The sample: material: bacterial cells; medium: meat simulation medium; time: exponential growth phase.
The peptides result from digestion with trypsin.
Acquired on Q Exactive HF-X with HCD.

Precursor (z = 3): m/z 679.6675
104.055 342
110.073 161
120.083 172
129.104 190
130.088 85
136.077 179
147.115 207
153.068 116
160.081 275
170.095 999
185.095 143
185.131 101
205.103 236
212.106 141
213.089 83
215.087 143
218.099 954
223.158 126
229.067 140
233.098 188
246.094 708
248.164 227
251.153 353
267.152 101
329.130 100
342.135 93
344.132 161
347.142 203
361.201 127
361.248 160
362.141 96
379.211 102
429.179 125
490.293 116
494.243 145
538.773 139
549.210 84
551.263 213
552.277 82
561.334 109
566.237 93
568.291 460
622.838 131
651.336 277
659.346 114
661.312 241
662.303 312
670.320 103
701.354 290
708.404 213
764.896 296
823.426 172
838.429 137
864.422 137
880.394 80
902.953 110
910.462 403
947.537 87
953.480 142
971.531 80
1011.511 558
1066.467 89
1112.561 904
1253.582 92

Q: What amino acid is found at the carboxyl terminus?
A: The residue is lysine (K).

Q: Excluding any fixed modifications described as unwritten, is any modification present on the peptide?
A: No, none to report.

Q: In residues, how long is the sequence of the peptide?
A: Its length is 17 residues.

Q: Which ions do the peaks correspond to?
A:
mz,ion
147.12,y(1)
701.35,y(6)
864.42,y(7)
659.35,y(11)++
764.90,y(13)++
838.43,y(14)++
902.95,y(15)++
953.48,y(16)++
233.10,b(2)
362.14,b(3)
129.10,y(1)-H2O
130.09,y(1)-NH3
215.09,b(2)-H2O
344.13,b(3)-H2O
205.10,a(2)
342.14,PDE internal
104.06,M immonium
120.08,F immonium
136.08,Y immonium

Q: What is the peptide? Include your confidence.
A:
1. MTEFPNPDKIYPDENVK (almost certain, 99%)
Apparently also in the isolation window: NMTTSDFAEITK, charge 2, m/z 679.33; its peaks: b(2) 246.09, y(2) 248.16, b(3) 347.14, y(3) 361.25, y(4) 490.29, y(5) 561.33, y(6) 708.40, y(7) 823.43, y(8) 910.46, y(9) 1011.51, y(10) 1112.56